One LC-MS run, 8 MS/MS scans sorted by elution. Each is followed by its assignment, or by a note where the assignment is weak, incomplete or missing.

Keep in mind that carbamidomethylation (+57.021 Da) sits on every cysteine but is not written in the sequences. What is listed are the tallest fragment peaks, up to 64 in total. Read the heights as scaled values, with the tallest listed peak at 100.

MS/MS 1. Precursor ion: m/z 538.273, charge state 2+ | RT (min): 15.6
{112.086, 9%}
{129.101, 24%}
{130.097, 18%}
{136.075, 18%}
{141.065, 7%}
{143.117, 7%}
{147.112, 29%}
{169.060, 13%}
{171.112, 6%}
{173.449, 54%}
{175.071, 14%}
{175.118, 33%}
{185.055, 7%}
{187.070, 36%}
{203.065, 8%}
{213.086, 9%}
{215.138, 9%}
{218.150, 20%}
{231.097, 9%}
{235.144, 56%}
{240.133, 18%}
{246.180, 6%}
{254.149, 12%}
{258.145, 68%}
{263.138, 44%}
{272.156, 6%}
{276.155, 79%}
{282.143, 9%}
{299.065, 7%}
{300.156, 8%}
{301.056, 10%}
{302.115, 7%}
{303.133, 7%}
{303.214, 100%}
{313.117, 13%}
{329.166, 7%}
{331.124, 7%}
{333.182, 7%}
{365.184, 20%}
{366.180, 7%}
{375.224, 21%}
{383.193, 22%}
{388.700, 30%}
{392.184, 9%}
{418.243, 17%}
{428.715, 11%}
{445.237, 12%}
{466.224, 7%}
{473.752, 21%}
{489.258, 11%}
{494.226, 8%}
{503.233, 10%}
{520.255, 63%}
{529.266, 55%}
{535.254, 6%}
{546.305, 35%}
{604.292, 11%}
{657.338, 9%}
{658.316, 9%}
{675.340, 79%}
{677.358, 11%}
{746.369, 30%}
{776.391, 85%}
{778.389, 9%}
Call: EGLTEQDKR
Confidence: near certain
Theoretical neutral mass: 1074.5306 Da
Observed mass: 1074.531 Da
Interpreted peaks: 303.21 -> y2; 776.39 -> y6; 675.34 -> y5; 529.27 -> parent-H2O²⁺; 187.07 -> b2; 546.31 -> y4; 175.12 -> y1; 388.70 -> y6²⁺; 383.19 -> b4-H2O; 473.75 -> y8²⁺; 418.24 -> y3; 169.06 -> b2-H2O; 445.24 -> y7²⁺; 215.14 -> LT internal; 658.32 -> b6; 112.09 -> imm. R-NH3; 282.14 -> b3-H2O; 231.10 -> TE internal; 213.09 -> TE-H2O internal; 657.34 -> y5-H2O; 300.16 -> b3; 329.17 -> y5-H2O²⁺; 143.12 -> GL-CO internal; 272.16 -> a3; 171.11 -> GL internal

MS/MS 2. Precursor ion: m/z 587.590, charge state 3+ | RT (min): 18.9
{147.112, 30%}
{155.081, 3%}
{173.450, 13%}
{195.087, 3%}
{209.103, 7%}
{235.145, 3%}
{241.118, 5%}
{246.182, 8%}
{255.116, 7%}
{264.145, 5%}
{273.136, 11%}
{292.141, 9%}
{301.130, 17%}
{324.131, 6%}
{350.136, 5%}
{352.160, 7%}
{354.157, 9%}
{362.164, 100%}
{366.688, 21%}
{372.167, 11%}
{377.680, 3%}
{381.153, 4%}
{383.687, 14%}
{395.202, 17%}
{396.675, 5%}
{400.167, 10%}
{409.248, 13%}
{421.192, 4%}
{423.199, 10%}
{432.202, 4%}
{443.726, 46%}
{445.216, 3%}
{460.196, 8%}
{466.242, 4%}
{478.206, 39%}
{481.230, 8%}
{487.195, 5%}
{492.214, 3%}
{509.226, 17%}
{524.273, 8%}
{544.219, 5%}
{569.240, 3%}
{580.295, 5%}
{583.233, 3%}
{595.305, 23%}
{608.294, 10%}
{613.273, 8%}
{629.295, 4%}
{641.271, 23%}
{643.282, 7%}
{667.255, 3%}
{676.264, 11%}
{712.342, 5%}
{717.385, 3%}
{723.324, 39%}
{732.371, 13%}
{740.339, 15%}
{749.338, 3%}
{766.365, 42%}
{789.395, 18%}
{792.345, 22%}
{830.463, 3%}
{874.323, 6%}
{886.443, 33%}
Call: no reliable match
Observed mass: 1759.748 Da

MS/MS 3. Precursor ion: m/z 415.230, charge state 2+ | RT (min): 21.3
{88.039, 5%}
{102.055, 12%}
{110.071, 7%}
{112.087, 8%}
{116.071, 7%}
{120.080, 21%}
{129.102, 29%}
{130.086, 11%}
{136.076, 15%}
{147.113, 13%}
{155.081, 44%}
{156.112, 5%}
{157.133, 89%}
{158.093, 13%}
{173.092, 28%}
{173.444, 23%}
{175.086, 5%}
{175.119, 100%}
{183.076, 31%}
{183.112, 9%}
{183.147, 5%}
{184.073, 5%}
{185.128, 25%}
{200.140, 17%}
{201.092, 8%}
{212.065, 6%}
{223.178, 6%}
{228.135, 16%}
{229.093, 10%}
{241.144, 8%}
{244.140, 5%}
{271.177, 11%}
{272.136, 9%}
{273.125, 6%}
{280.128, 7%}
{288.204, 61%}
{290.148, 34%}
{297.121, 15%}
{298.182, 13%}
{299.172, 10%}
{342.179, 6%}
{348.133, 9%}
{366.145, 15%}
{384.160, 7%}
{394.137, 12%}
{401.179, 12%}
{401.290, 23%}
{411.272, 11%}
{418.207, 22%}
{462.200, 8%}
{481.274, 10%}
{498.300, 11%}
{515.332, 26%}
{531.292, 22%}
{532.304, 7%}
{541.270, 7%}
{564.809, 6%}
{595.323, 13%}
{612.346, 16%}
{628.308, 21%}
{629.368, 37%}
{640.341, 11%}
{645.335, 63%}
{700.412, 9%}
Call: EANNILR
Confidence: near certain
Theoretical neutral mass: 828.4454 Da
Observed mass: 828.445 Da
Interpreted peaks: 175.12 -> y1; 288.20 -> y2; 629.37 -> y5; 183.08 -> b2-H2O; 173.09 -> a2; 515.33 -> y4; 401.29 -> y3; 612.35 -> y5-NH3; 297.12 -> b3-H2O; 158.09 -> y1-NH3; 102.06 -> a1; 271.18 -> y2-NH3; 498.30 -> y4-NH3; 700.41 -> y6; 112.09 -> imm. R-NH3; 342.18 -> NNI internal

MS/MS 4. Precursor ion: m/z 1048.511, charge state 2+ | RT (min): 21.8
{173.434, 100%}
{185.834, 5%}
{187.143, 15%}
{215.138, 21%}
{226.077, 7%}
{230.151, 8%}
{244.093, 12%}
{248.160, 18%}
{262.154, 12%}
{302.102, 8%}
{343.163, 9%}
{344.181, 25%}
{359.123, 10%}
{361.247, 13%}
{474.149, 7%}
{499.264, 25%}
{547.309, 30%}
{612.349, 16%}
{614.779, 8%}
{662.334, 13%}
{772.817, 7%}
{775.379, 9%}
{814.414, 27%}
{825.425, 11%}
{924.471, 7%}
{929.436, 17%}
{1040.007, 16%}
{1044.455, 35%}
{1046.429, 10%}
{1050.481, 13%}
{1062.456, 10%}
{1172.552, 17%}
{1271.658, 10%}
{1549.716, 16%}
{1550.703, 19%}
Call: VRQDISDDDKVYDGEITK
Confidence: near certain
Theoretical neutral mass: 2095.0069 Da
Observed mass: 2095.007 Da
Interpreted peaks: 1044.46 -> b9; 547.31 -> y5; 814.41 -> b7; 499.26 -> b4; 344.18 -> EIT internal; 215.14 -> IT internal; 248.16 -> y2; 929.44 -> b8; 1172.55 -> b10; 1549.72 -> b13; 1040.01 -> parent-NH3²⁺; 612.35 -> b5; 187.14 -> IT-CO internal; 361.25 -> y3; 662.33 -> y6; 244.09 -> QD internal; 302.10 -> DGE internal; 230.15 -> y2-H2O; 924.47 -> y8

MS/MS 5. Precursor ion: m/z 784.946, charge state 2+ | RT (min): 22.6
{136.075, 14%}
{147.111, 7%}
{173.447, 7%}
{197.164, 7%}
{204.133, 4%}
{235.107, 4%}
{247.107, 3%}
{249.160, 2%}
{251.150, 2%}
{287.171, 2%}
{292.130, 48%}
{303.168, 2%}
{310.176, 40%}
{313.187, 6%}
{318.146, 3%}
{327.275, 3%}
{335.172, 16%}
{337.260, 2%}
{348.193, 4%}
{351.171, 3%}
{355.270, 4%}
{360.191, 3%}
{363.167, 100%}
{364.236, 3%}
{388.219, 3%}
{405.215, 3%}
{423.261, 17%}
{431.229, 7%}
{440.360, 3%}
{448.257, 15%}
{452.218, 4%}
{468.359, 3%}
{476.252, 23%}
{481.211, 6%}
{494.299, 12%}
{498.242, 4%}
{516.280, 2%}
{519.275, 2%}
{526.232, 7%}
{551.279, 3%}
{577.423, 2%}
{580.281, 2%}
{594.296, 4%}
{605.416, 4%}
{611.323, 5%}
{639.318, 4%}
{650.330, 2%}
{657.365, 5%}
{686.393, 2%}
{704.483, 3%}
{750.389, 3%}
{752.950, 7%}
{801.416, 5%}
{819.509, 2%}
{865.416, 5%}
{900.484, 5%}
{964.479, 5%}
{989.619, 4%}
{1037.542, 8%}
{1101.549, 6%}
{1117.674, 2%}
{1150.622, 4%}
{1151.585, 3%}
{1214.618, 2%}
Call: KIILHVDAVQTM[Oxidation]GK
Confidence: very likely
Theoretical neutral mass: 1567.8756 Da
Observed mass: 1567.877 Da
Interpreted peaks: 1037.54 -> y10-CH4SO; 147.11 -> y1; 752.95 -> parent-CH4SO²⁺; 1101.55 -> y10; 865.42 -> y8; 900.48 -> y9-CH4SO; 801.42 -> y8-CH4SO; 964.48 -> y9; 204.13 -> y2; 605.42 -> b5; 989.62 -> b9; 1150.62 -> y11-CH4SO; 355.27 -> b3; 452.22 -> y4; 351.17 -> y3; 551.28 -> y10²⁺; 327.28 -> a3; 468.36 -> b4; 750.39 -> y7; 388.22 -> y4-CH4SO; 704.48 -> b6; 440.36 -> a4; 580.28 -> y5; 337.26 -> b3-H2O; 577.42 -> a5; 1117.67 -> b10; 287.17 -> y3-CH4SO; 1214.62 -> y11; 819.51 -> b7; 516.28 -> y5-CH4SO; 519.28 -> y10-CH4SO²⁺

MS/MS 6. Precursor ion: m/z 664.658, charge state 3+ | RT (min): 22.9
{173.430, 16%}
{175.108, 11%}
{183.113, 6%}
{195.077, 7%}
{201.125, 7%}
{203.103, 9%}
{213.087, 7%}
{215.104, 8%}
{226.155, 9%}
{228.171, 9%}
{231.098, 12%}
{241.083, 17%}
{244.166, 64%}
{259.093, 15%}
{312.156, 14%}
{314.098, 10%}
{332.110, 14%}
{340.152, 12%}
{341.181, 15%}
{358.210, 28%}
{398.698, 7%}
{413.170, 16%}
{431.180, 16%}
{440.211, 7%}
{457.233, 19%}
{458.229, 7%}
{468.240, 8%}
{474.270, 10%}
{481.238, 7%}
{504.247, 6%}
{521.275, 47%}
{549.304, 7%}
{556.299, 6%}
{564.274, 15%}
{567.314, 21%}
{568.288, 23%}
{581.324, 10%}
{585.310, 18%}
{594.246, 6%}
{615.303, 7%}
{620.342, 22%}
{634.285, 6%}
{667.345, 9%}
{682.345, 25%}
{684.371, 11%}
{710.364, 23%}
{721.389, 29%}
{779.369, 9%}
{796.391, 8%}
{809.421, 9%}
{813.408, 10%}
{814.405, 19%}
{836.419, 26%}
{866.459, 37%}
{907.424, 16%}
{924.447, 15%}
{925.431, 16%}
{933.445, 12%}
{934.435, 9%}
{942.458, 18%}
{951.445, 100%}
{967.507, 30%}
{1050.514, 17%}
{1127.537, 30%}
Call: EEVKVDNQVDDTVYNPK
Confidence: near certain
Theoretical neutral mass: 1990.9484 Da
Observed mass: 1990.952 Da
Interpreted peaks: 951.45 -> y8; 244.17 -> y2; 521.28 -> y4; 721.39 -> y6; 358.21 -> y3; 836.42 -> y7; 682.35 -> b6-H2O; 620.34 -> y5; 567.31 -> b5-H2O; 814.41 -> b7; 942.46 -> b8; 1050.51 -> y9; 241.08 -> b2-H2O; 431.18 -> VDDT internal; 925.43 -> b8-NH3; 259.09 -> b2; 924.45 -> b8-H2O; 341.18 -> y3-NH3; 332.11 -> DDT internal; 340.15 -> b3-H2O; 231.10 -> a2; 314.10 -> DDT-H2O internal; 226.16 -> y2-H2O; 228.17 -> VK internal; 796.39 -> b7-H2O; 215.10 -> VD internal; 201.13 -> TV internal; 398.70 -> b7-H2O²⁺; 183.11 -> TV-H2O internal; 504.25 -> y4-NH3

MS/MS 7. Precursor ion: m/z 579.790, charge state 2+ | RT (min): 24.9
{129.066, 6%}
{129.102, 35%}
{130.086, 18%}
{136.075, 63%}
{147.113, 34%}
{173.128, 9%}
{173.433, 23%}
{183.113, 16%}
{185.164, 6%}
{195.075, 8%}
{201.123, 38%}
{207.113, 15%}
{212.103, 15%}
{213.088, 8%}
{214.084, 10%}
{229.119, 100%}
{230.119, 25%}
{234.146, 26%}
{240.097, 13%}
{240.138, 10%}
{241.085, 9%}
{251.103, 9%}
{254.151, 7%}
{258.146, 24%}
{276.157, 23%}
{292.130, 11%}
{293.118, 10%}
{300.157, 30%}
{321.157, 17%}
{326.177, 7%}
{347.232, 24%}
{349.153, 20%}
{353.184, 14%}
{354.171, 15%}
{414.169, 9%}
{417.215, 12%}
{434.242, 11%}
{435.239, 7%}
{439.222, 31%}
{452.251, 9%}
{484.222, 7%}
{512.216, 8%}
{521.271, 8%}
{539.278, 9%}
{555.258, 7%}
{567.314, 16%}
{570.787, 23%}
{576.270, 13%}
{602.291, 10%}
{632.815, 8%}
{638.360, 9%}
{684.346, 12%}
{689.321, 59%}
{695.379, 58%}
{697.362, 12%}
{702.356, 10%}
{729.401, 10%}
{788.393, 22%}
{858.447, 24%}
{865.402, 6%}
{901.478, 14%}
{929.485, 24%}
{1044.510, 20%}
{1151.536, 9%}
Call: QELVSYYEK
Confidence: near certain
Theoretical neutral mass: 1157.5605 Da
Observed mass: 1157.565 Da
Interpreted peaks: 136.08 -> imm. Y; 689.32 -> y5; 129.10 -> y1-H2O; 147.11 -> y1; 439.22 -> y3; 230.12 -> a2; 258.15 -> y2-H2O; 570.79 -> parent-H2O²⁺; 276.16 -> y2; 788.39 -> y6; 130.09 -> y1-NH3; 354.17 -> b3-NH3; 353.18 -> b3-H2O; 901.48 -> y7; 240.10 -> b2-H2O; 702.36 -> b6-H2O; 602.29 -> y4; 539.28 -> b5-H2O; 452.25 -> b4-H2O; 241.09 -> b2-NH3; 414.17 -> SYY internal; 865.40 -> b7-H2O
Apparently also in the isolation window: IDAYGAGYISK [z=2] - 229.12 -> b2; 234.15 -> y2; 300.16 -> b3; 347.23 -> y3; 638.36 -> y6; 695.38 -> y7; 858.45 -> y8; 929.49 -> y9; 1044.51 -> y10

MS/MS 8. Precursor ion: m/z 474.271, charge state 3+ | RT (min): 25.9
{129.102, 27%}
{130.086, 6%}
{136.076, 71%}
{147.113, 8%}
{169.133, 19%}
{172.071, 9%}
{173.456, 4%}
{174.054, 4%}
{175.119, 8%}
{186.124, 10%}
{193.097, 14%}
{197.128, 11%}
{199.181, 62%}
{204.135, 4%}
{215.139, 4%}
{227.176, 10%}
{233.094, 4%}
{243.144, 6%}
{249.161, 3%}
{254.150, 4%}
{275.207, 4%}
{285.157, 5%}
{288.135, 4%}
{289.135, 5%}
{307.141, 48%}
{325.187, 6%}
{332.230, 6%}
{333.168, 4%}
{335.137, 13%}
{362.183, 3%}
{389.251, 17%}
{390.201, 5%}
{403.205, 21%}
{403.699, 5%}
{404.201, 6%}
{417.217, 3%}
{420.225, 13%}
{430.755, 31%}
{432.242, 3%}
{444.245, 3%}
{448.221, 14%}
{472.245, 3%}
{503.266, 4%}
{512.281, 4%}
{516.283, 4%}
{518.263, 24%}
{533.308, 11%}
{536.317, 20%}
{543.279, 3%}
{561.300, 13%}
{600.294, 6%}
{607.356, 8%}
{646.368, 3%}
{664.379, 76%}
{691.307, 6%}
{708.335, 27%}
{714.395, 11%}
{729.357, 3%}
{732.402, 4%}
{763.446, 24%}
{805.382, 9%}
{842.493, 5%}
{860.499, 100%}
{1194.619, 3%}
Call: IIGGGYPVGAFGGKK
Confidence: near certain
Theoretical neutral mass: 1419.7874 Da
Observed mass: 1419.791 Da
Interpreted peaks: 860.50 -> y9; 664.38 -> y7; 136.08 -> imm. Y; 199.18 -> a2; 430.76 -> y9²⁺; 129.10 -> y1-H2O; 763.45 -> y8; 536.32 -> y5; 169.13 -> PV-CO internal; 389.25 -> y4; 335.14 -> GGGY internal; 561.30 -> b6; 197.13 -> PV internal; 533.31 -> a6; 227.18 -> b2; 186.12 -> GK internal; 172.07 -> GGG internal; 147.11 -> y1; 607.36 -> y6; 243.14 -> GGK internal; 325.19 -> PVGA internal; 130.09 -> y1-NH3; 332.23 -> y3; 285.16 -> IGGG internal; 254.15 -> PVG internal; 275.21 -> y2; 512.28 -> y10²⁺; 1194.62 -> y13

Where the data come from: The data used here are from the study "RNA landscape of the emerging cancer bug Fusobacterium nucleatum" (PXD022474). The sample derives from Fusobacterium nucleatum subsp. nucleatum ATCC 23726. Sample conditions: strain: ATCC 23726. Proteins were subjected to digestion with trypsin. Instrument: Orbitrap Fusion (fragmentation by HCD).